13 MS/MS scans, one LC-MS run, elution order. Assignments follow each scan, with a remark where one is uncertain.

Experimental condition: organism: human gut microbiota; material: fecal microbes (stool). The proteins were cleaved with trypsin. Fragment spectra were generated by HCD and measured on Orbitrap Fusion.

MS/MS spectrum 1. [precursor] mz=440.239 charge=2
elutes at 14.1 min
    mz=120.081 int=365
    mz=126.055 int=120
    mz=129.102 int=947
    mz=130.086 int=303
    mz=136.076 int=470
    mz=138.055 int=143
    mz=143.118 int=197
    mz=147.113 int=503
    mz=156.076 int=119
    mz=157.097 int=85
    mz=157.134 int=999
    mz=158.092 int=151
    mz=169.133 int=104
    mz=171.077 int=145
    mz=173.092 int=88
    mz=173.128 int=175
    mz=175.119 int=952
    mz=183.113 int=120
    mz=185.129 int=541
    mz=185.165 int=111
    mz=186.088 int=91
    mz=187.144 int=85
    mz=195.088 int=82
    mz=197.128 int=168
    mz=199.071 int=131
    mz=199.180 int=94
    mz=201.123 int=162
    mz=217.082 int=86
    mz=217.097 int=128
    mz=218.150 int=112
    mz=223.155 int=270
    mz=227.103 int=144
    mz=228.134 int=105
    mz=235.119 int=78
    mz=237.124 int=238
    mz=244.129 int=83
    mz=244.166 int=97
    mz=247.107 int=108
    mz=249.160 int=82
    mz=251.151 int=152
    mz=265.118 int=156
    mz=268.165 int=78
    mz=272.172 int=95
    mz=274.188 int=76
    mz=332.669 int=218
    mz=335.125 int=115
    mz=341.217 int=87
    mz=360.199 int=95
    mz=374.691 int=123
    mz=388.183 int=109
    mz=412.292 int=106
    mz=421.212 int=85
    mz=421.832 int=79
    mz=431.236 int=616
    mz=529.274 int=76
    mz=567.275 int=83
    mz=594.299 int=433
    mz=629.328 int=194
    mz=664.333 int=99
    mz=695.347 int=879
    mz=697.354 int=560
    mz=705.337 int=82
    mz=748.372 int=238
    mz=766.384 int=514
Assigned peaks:
- y1 +R, 175.119
- y3 +NA, 360.199
- y4 +A, 431.236
- y5 +Y, 594.299
- y6 +T, 695.347
- y7 +A, 766.384
- b2 +IA, 185.129
- y1-NH3, 158.092
- y7-H2O, 748.372
- y7-H2O(2+), 374.691
- b3-H2O, 268.165
- a2, 157.134
- internal AT, 173.092
- internal AN, 186.088
- internal TY-CO, 237.124
- internal TY-H2O, 247.107
- internal TY, 265.118
- imm Y, 136.076
Best candidate: IATYANAR
Match confidence: 0.95
Not ruled out: none
Molecular formula: C38H62N12O12; Bond coverage: 6 of 7; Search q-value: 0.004; Precursor neutral mass: 878.463 Da

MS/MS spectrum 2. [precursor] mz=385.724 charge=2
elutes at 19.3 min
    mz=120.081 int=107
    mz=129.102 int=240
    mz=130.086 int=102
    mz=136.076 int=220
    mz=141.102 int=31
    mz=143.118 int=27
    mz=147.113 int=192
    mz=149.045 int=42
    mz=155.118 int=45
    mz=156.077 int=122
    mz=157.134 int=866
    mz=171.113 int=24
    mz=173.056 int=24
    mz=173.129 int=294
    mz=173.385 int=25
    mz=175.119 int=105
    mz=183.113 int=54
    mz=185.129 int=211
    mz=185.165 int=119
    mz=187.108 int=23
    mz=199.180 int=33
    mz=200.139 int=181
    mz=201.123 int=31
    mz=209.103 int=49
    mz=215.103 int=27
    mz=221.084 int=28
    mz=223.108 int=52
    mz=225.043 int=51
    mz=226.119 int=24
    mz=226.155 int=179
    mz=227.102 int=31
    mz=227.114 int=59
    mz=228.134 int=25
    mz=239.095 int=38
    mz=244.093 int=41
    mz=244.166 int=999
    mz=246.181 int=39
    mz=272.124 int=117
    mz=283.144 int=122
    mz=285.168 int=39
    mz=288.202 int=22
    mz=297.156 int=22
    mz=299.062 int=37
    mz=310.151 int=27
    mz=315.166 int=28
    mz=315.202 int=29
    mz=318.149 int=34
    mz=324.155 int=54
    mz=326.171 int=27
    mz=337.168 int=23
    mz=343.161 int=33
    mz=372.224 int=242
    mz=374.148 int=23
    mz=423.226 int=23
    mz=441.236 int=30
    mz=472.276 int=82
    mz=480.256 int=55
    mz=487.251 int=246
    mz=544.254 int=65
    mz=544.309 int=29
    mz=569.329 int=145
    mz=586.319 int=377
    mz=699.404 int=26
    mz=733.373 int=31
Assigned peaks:
- y1 +K, 147.113
- y2 +P, 244.166
- y3 +A, 315.202
- y4 +G, 372.224
- y5 +D, 487.251
- y6 +V, 586.319
- y7 +L, 699.404
- b2 +AL, 185.129
- y1-H2O, 129.102
- y1-NH3, 130.086
- y2-H2O, 226.155
- a2, 157.134
- internal DG, 173.056
- internal VD-CO, 187.108
- internal VD, 215.103
- internal GAP, 226.119
- internal DGA, 244.093
- internal VDG, 272.124
- internal VDGA, 343.161
Best candidate: ALVDGAPK
Match confidence: 0.98
Not ruled out: none
Molecular formula: C34H59N9O11; Bond coverage: 7 of 7; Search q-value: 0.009; Precursor neutral mass: 769.433 Da

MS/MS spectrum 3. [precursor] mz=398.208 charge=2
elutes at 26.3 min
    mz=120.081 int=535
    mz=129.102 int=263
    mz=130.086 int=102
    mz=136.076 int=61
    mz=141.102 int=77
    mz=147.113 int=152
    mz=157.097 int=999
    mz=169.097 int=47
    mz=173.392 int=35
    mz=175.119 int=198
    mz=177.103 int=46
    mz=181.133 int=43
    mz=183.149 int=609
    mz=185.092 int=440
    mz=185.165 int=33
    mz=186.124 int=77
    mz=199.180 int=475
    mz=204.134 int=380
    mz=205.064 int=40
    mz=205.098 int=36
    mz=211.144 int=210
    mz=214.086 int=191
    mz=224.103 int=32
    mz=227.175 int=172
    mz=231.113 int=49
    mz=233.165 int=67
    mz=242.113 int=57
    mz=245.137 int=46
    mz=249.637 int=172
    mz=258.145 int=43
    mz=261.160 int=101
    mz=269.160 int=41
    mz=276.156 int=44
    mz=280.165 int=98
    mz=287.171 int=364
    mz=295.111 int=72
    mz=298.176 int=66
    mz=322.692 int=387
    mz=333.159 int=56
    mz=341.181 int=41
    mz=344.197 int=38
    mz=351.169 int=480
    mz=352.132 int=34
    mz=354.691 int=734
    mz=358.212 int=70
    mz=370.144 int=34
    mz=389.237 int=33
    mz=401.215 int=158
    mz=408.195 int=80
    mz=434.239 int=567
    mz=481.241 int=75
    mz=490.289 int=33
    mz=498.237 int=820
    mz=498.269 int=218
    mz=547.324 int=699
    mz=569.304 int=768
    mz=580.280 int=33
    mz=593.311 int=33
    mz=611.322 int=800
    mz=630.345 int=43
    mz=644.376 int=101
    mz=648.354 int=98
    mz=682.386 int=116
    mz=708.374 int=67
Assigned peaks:
- y1 +K, 147.113
- y2 +G, 204.134
- y3 +M(ox), 351.169
- y4 +F, 498.237
- y5 +L, 611.322
- y6 +P, 708.374
- y6(2+), 354.691
- b2 +SP, 185.092
- b3 +L, 298.176
- y1-H2O, 129.102
- y1-NH3, 130.086
- y2-H2O, 186.124
- y3-CH4SO, 287.171
- y3-H2O, 333.159
- y4-CH4SO, 434.239
- y5-CH4SO, 547.324
- y6-CH4SO, 644.376
- y6-CH4SO(2+), 322.692
- b3-H2O, 280.165
- a2, 157.097
- internal PL-CO, 183.149
- internal M(ox)G, 205.064
- internal PL, 211.144
- internal LF-CO, 233.165
- internal LF, 261.160
- internal FM(ox), 295.111
- internal FM(ox)G, 352.132
- internal PLF, 358.212
- internal LFM(ox), 408.195
- imm F, 120.081
Best candidate: SPLFM(ox)GK
Match confidence: 0.95
Not ruled out: none
Molecular formula: C36H58N8O10S; Bond coverage: 6 of 6; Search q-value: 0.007; Precursor neutral mass: 794.401 Da

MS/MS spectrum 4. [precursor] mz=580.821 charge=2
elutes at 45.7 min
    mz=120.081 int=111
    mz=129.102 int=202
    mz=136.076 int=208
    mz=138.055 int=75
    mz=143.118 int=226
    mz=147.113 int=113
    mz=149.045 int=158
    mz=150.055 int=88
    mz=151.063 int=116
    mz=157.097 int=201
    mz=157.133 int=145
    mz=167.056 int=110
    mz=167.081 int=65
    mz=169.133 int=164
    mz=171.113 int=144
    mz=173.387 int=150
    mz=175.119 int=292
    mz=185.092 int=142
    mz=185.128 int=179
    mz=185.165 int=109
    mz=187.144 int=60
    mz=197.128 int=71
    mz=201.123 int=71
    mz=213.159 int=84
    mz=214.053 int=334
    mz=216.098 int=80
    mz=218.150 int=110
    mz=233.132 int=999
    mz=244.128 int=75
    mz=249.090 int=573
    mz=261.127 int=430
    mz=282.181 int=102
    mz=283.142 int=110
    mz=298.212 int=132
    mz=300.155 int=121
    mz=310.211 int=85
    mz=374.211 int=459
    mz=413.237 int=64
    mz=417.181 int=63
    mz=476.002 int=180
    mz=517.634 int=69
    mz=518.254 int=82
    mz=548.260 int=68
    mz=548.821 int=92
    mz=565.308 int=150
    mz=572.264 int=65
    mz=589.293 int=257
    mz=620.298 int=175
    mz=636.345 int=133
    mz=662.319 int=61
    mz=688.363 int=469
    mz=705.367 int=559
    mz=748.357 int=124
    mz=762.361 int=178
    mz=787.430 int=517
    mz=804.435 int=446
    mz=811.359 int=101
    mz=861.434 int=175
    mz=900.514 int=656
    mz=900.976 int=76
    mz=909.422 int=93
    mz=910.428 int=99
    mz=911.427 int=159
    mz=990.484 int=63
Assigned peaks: -
Best candidate: unidentified
Precursor neutral mass: 1159.627 Da

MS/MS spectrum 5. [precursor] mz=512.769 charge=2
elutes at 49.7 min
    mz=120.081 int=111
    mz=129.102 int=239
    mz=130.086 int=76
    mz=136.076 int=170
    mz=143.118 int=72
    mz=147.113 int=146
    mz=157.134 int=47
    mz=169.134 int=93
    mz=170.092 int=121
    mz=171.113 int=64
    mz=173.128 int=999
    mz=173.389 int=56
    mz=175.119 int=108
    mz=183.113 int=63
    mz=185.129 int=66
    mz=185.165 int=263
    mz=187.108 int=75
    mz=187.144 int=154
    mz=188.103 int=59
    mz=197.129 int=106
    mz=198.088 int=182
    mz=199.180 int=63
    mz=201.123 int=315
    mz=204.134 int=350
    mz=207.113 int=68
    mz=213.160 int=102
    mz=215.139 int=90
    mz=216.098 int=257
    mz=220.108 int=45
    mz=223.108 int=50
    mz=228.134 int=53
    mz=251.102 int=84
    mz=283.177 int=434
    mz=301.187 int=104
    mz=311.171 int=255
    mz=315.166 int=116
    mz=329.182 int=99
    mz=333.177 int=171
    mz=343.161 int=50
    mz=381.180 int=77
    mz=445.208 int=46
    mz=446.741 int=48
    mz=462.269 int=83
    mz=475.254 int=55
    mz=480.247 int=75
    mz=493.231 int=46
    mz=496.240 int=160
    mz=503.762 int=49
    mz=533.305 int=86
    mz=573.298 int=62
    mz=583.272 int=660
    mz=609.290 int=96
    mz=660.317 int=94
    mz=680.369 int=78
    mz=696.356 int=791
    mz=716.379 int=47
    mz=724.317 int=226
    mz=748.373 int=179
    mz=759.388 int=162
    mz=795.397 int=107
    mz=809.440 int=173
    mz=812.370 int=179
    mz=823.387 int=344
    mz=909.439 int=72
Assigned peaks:
- y1 +K, 147.113
- y2 +G, 204.134
- y3 +E, 333.177
- y4 +Y, 496.240
- y5 +S, 583.272
- y6 +I, 696.356
- y7 +L, 809.440
- b3 +GGT, 216.098
- b4 +L, 329.182
- y1-H2O, 129.102
- y1-NH3, 130.086
- y2-NH3, 187.108
- y3-H2O, 315.166
- y8-H2O(2+), 446.741
- y9-H2O(2+), 475.254
- b3-H2O, 198.088
- b4-H2O, 311.171
- a3, 188.103
- a4, 301.187
- p-H2O(2+), 503.762
- internal ISYE, 493.231
- imm Y, 136.076
Best candidate: GGTLISYEGK
Match confidence: 0.99
Not ruled out: none
Molecular formula: C45H73N11O16; Bond coverage: 7 of 9; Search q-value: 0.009; Precursor neutral mass: 1023.523 Da

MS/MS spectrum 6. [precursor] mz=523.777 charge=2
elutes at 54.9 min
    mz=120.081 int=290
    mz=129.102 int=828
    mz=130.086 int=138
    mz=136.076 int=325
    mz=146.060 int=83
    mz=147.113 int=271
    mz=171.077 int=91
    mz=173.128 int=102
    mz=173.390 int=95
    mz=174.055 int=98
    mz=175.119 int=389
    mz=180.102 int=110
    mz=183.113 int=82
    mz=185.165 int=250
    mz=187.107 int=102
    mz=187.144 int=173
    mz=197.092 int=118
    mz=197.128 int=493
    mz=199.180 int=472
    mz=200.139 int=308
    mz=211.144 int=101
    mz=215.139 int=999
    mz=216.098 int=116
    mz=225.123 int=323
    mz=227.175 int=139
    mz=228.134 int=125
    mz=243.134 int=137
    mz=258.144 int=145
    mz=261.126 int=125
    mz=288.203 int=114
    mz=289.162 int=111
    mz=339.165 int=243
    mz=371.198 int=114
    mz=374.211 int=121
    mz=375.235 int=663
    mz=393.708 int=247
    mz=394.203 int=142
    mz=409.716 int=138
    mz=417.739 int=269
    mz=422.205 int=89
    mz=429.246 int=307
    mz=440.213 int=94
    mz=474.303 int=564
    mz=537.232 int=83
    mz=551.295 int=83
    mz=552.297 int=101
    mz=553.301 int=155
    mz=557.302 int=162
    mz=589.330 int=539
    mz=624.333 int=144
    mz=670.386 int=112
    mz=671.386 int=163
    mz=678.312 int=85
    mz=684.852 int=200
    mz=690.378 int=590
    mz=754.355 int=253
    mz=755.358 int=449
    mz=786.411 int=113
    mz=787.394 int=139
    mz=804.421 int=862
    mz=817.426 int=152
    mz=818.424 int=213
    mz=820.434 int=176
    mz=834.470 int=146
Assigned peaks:
- y1 +R, 175.119
- y2 +L, 288.203
- y3 +S, 375.235
- y4 +V, 474.303
- y5 +D, 589.330
- y6 +T, 690.378
- y7 +N, 804.421
- b2 +EL, 243.134
- y7-H2O, 786.411
- y7-NH3, 787.394
- y7-H2O(2+), 393.708
- y7-NH3(2+), 394.203
- b2-H2O, 225.123
- b3-H2O, 339.165
- b4-H2O, 440.213
- a2, 215.139
- internal VS, 187.107
- internal LN-CO, 200.139
- internal NT, 216.098
- internal LN, 228.134
Best candidate: ELNTDVSLR
Match confidence: 0.99
Not ruled out: none
Molecular formula: C43H75N13O17; Bond coverage: 7 of 8; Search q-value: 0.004; Precursor neutral mass: 1045.539 Da

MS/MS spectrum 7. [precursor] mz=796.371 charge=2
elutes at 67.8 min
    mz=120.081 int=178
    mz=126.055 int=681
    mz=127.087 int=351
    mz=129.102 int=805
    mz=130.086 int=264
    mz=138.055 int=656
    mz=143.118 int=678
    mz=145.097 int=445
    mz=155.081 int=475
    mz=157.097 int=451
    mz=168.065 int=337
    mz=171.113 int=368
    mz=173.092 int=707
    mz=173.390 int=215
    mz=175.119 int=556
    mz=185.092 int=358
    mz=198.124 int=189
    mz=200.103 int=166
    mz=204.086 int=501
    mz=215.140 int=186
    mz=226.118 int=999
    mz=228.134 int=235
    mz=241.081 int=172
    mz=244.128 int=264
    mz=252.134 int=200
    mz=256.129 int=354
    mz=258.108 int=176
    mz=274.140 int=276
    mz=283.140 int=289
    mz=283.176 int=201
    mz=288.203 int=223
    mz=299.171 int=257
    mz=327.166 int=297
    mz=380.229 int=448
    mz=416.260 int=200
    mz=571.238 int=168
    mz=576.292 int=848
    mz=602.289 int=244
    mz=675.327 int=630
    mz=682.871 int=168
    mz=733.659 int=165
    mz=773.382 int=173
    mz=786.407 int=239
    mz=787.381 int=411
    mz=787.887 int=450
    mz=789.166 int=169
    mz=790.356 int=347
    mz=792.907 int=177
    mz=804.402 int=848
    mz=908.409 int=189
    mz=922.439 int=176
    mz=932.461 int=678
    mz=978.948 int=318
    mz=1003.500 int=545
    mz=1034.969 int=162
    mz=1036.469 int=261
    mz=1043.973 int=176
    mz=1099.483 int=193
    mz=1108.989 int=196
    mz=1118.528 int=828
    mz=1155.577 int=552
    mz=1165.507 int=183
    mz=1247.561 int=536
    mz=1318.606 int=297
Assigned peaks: -
Best candidate: not identified
Precursor neutral mass: 1590.727 Da

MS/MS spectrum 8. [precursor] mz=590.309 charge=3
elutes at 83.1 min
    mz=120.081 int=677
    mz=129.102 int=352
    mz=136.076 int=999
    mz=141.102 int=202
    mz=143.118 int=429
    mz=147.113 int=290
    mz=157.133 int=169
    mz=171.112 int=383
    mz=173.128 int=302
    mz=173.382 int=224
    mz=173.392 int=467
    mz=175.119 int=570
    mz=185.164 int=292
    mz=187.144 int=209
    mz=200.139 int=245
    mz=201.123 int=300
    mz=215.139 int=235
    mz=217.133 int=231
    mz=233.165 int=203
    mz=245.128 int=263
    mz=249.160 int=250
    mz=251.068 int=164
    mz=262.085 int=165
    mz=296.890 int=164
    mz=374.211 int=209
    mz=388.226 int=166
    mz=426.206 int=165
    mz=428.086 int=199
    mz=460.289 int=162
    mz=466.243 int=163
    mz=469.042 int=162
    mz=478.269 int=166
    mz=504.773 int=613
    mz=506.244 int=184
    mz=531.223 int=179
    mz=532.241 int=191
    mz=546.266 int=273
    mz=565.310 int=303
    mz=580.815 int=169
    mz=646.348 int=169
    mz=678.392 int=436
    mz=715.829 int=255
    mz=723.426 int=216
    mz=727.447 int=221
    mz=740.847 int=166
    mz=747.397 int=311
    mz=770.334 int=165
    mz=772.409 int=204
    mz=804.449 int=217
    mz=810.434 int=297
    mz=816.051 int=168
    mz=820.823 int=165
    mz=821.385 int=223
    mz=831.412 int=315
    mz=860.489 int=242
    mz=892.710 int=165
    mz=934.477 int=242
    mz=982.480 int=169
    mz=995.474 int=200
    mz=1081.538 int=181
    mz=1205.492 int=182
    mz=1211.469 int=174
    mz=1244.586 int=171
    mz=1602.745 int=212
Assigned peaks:
- y1 +R, 175.119
- y6, 831.412
- y8(2+) +PY, 546.266
- b2 +VA, 171.112
- b5 +SHA, 466.243
- b6 +V, 565.310
- b7 +L, 678.392
- b8(2+) +P, 388.226
- a2, 143.118
- imm Y, 136.076
Best candidate: VASHAVLPYDQYLHR
Match confidence: 0.75
Not ruled out: none
Precursor neutral mass: 1767.905 Da

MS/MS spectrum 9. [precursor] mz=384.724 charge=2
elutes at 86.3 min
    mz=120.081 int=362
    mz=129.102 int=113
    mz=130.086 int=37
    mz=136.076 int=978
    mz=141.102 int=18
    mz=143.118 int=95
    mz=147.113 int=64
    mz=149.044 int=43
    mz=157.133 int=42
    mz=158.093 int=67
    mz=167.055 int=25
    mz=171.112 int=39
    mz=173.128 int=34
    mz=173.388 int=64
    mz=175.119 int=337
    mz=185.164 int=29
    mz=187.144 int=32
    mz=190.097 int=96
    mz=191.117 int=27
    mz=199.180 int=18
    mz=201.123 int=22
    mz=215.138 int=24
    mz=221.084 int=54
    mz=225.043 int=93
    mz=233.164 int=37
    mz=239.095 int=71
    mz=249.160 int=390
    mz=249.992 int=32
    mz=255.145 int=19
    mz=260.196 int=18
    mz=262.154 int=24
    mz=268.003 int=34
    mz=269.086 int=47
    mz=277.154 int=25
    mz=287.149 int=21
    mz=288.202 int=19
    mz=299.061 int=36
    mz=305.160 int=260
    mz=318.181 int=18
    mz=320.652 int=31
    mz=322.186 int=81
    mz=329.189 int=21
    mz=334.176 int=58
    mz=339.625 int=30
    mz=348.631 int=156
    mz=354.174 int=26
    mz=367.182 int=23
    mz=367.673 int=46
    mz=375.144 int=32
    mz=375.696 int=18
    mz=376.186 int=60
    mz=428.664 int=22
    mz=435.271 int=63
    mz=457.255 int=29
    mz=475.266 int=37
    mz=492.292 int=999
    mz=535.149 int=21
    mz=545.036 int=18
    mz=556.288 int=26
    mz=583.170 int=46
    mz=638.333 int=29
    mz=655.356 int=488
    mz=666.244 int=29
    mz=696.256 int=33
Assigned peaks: -
Best candidate: no confident match
Precursor neutral mass: 767.433 Da

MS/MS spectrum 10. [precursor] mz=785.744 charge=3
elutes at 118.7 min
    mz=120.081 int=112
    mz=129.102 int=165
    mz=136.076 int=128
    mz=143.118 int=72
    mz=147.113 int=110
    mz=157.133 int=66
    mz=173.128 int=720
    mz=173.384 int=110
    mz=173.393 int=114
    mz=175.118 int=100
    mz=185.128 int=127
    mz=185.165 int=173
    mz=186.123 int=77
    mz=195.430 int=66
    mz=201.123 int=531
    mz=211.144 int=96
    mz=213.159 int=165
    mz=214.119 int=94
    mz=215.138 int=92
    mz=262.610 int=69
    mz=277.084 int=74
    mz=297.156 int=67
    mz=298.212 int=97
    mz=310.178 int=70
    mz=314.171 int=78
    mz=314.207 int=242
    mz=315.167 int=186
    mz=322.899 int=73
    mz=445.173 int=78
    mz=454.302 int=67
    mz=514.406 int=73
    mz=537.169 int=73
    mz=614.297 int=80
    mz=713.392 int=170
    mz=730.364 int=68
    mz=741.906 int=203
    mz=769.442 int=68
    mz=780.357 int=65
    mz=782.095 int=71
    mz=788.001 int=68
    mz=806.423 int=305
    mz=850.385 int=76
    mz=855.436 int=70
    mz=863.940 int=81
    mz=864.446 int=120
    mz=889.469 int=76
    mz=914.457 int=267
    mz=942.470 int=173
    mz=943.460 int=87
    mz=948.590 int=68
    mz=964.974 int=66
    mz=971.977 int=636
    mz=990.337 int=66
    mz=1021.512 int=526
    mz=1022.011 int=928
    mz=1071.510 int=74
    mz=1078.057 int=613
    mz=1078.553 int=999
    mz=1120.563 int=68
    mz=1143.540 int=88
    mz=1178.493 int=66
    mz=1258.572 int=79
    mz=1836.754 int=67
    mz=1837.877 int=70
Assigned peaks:
- y1 +R, 175.118
- y14(2+), 713.392
- y15(2+) +G, 741.906
- y16(2+) +E, 806.423
- y17(2+) +D, 863.940
- y18(2+) +T, 914.457
- y19(2+) +D, 971.977
- y20(2+) +V, 1021.512
- y21(2+) +I, 1078.057
- b2 +TV, 201.123
- b3 +I, 314.207
- y17-NH3(2+), 855.436
- a2, 173.128
- internal LA-CO, 157.133
- internal LA, 185.128
- internal VI-CO, 185.165
- internal VI, 213.159
- y17(2+) 13C, 864.446
- y20(2+) 13C, 1022.011
- y21(2+) 13C, 1078.553
Best candidate: TVIVDTDEGPRPGTTAESLAGLR
Match confidence: 0.90
Not ruled out: none
Molecular formula: C99H167N29O37; Bond coverage: 9 of 22; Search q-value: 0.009; Precursor neutral mass: 2354.210 Da

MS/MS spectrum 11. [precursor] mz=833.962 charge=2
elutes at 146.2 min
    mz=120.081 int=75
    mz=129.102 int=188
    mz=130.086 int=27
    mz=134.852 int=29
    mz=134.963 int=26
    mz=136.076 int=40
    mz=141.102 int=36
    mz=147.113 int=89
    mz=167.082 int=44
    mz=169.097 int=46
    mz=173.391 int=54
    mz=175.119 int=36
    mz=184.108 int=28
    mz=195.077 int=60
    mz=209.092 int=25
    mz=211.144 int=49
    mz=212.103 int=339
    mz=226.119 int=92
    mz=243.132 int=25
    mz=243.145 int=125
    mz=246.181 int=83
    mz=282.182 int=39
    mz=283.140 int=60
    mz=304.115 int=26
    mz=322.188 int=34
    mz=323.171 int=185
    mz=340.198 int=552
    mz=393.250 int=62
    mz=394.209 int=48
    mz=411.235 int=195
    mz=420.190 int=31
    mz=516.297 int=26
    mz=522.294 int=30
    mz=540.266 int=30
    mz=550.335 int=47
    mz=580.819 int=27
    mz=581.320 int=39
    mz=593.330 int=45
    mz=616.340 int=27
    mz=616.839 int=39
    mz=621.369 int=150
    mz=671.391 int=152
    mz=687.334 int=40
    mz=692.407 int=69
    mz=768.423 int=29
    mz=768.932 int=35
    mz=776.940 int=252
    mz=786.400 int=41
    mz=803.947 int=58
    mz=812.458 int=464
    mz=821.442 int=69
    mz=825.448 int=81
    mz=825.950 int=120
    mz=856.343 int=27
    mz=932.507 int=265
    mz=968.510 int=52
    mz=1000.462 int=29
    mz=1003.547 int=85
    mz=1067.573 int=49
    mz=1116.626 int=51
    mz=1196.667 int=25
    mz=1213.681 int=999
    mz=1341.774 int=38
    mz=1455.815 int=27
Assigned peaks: -
Best candidate: not identified
Precursor neutral mass: 1665.909 Da

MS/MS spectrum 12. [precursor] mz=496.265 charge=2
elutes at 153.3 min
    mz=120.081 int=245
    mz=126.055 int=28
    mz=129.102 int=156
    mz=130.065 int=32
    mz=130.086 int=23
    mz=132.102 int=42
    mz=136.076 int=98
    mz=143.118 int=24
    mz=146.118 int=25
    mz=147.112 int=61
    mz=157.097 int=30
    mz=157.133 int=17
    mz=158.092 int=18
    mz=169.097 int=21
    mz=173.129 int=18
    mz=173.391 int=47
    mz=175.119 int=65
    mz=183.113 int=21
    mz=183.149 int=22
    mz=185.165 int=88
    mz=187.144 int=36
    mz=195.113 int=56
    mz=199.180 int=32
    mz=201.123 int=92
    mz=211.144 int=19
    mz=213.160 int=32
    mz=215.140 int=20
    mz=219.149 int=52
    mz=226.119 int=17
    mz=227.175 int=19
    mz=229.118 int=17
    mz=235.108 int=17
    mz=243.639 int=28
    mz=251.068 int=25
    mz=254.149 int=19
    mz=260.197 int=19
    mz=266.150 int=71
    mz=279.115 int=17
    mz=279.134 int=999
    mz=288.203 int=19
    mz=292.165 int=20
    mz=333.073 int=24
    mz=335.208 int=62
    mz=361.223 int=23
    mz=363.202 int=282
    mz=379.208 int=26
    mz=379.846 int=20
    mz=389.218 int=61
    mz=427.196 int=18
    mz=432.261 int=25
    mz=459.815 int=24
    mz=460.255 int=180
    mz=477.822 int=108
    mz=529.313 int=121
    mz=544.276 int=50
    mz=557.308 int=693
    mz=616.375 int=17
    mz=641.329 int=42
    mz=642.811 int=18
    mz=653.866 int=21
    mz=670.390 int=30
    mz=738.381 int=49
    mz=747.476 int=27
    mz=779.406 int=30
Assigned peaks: -
Best candidate: unassigned
Precursor neutral mass: 990.515 Da

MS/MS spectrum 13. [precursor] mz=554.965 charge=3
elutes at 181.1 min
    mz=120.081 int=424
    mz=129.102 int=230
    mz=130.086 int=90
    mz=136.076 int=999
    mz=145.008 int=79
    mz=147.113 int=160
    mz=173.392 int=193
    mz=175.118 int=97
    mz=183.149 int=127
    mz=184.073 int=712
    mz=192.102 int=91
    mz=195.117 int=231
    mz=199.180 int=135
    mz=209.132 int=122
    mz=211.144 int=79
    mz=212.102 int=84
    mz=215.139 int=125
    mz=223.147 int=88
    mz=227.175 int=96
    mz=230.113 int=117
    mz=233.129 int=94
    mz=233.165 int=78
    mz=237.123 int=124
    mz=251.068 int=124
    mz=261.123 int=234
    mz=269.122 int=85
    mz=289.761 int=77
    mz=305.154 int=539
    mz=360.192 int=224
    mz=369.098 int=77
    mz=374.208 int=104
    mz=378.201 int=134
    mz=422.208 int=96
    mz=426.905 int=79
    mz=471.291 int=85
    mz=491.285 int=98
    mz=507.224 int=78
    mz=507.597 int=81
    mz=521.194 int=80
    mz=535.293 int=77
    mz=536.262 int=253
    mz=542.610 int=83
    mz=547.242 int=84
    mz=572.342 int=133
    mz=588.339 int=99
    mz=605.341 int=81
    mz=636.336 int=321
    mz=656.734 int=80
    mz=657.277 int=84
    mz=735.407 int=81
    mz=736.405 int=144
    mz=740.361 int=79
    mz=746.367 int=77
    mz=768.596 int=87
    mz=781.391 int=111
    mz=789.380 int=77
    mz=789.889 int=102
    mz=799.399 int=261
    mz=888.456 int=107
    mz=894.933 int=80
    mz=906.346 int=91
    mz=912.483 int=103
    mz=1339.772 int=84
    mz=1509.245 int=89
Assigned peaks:
- y1 +K, 147.113
- y3 +M(ox)Q, 422.208
- y4 +L, 535.293
- y5 +T, 636.336
- y6 +Y, 799.399
- y7 +L, 912.483
- b3 +YTL, 378.201
- b4 +L, 491.285
- b5 +P, 588.339
- y1-H2O, 129.102
- y1-NH3, 130.086
- y4-CH4SO, 471.291
- y5-CH4SO, 572.342
- y6-H2O, 781.391
- b3-H2O, 360.192
- a2, 237.123
- internal LPY, 374.208
- imm Y, 136.076
Best candidate: YTLLPYLYTLM(ox)QK
Match confidence: 0.99
Not ruled out: none
Molecular formula: C80H123N15O21S; Bond coverage: 9 of 12; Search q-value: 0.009; Precursor neutral mass: 1661.873 Da